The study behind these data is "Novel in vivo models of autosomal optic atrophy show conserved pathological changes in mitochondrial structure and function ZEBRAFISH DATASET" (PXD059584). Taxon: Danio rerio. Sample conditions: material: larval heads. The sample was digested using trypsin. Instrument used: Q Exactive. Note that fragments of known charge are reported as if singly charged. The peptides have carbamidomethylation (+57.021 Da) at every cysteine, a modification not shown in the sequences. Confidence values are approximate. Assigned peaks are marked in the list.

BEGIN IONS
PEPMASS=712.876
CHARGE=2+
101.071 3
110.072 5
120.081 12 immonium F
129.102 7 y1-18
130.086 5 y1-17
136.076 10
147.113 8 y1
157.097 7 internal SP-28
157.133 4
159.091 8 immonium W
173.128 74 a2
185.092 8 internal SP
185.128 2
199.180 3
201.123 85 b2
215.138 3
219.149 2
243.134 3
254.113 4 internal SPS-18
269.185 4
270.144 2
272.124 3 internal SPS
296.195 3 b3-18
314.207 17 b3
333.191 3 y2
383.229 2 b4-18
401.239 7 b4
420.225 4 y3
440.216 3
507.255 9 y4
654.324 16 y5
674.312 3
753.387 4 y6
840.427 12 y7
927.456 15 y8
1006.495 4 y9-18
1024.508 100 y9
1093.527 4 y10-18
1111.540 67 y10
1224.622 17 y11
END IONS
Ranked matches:
  SLISPSSVFSSWK - 99%
PTMs: none | Elemental formula: C66H101N15O20 | Cleavages seen: 11 of 12 | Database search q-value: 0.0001 | From protein: Tyrosinase (tyr, A0A8M1PAD4) | Position in protein: 263-275 | Neutral mass: 1423.737 Da